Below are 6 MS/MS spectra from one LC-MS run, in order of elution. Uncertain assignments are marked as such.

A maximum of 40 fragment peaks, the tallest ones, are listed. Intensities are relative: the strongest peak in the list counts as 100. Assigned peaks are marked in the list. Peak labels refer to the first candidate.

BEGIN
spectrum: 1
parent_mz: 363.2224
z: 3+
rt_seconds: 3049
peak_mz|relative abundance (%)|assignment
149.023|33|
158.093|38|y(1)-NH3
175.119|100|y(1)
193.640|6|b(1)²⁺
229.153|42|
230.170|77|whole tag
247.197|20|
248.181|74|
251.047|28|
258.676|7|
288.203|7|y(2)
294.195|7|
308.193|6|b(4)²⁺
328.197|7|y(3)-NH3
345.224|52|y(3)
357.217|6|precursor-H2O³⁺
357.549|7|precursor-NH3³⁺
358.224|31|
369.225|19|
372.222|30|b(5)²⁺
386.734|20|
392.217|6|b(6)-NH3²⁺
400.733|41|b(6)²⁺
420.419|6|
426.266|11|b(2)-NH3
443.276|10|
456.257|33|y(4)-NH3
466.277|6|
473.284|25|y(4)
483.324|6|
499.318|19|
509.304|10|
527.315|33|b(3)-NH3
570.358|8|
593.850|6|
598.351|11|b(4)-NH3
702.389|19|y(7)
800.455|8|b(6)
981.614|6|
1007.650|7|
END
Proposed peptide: (+229.16)-RGTAQGLR
Assignment confidence: almost certain, 99%
Error: -0.7 ppm
Intensity explained: 59%

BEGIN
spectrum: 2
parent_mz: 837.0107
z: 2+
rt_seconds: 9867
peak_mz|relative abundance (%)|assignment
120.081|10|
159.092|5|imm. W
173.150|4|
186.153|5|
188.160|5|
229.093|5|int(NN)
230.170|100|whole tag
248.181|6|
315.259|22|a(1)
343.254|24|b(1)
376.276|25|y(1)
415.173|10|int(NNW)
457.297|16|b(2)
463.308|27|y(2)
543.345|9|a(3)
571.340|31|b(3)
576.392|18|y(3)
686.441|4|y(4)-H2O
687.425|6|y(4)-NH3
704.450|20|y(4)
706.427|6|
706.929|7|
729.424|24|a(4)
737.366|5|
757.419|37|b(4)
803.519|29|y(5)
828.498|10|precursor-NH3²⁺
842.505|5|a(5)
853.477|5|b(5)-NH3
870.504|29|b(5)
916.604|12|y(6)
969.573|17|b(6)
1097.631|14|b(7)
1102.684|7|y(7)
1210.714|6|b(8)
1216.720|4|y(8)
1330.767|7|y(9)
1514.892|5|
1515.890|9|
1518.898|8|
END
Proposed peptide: (+229.16)-INNWIVQLSK(+229.16)
Assignment confidence: almost certain, 99%
Error: -0.6 ppm
Intensity explained: 88%

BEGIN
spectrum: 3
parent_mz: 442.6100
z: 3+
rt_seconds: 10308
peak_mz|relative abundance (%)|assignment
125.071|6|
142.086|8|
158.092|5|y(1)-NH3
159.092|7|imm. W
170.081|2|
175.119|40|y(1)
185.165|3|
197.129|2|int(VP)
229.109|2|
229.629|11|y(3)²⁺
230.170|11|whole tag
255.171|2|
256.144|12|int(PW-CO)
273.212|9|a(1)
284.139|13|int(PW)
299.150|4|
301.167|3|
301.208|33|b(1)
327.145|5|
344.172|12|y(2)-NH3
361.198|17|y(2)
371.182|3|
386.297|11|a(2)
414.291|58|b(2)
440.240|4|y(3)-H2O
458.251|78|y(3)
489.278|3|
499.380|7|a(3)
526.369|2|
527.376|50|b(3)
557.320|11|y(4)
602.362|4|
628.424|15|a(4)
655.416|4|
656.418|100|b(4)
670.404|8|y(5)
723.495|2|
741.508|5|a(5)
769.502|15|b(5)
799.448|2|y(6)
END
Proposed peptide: (+229.16)-ALLELVPWR
Assignment confidence: almost certain, 99%
Error: +0.9 ppm
Intensity explained: 91%

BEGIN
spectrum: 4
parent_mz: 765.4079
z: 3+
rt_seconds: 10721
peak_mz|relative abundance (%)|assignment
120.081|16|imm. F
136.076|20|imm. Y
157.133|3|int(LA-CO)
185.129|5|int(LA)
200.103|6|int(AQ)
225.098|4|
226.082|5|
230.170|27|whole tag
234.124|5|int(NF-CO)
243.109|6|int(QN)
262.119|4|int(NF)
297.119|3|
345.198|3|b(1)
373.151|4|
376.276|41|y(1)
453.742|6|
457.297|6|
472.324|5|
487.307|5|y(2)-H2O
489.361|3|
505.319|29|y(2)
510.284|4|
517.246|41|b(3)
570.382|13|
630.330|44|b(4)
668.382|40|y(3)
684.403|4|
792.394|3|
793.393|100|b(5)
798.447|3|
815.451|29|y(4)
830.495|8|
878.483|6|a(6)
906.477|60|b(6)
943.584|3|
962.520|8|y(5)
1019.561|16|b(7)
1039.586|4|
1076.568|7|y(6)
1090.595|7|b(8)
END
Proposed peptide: (+229.16)-DGDLYILAQNFFYEK(+229.16)
Assignment confidence: almost certain, 99%
Error: -0.8 ppm
Intensity explained: 87%

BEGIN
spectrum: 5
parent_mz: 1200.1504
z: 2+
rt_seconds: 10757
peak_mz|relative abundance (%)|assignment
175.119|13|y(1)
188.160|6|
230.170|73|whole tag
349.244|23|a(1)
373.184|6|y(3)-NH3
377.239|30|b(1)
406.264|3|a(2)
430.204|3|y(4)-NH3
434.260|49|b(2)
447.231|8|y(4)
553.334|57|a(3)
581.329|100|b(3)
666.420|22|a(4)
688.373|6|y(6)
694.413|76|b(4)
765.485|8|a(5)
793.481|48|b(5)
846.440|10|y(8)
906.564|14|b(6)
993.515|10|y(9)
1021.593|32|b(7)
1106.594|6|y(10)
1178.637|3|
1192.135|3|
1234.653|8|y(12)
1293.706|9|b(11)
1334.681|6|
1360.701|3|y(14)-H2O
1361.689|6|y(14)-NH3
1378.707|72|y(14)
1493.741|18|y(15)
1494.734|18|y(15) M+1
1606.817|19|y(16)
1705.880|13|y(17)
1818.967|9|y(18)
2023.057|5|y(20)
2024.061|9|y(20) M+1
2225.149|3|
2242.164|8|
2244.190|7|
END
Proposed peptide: (+229.16)-FGFIVIDGSGALFGTLQGNTR
Assignment confidence: almost certain, 99%
Error: +0.6 ppm
Intensity explained: 96%

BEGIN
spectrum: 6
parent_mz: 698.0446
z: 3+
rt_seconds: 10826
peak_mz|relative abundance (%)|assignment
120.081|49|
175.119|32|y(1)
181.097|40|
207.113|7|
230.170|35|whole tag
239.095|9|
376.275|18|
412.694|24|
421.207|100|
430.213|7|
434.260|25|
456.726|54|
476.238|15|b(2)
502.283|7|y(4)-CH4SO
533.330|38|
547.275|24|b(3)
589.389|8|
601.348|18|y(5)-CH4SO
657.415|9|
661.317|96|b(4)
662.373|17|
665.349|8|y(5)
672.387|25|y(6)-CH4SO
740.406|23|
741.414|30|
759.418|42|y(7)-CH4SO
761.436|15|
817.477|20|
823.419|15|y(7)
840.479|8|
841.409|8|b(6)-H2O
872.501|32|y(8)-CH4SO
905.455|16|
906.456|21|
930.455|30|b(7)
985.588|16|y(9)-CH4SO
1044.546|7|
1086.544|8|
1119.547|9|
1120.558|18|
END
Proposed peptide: (+229.16)-DMANPTALLLSAVMM(+15.99)LR
Assignment confidence: about even, 50%
Competing matches: (+229.16)-DMANPTALLLSAVM(+15.99)MLR, about even, 40%
Same sequence; the site is what is uncertain.
Likely also present: (+229.16)-FGVEQDVDMVFASFIR/3 at m/z 697.03, with 434.260 [b(2)]; 533.330 [b(3)]; 662.373 [b(4)]; 740.406 [y(6)]; 905.455 [b(6)]; 1119.547 [b(8)]

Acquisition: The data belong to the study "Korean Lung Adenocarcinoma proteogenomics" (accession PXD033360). Sample origin: Homo sapiens. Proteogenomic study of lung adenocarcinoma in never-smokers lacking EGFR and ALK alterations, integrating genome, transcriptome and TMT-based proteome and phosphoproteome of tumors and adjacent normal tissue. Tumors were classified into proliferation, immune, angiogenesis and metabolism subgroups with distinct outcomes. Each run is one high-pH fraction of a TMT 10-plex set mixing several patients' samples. Recorded for this sample: material: lung tissue; clinical group: never-smoker lung adenocarcinoma without EGFR or ALK alteration; extract: tryptic peptides, high-pH reversed-phase fraction, global proteome; fraction: 6. The digesting enzyme was trypsin. Setup: Q Exactive, HCD.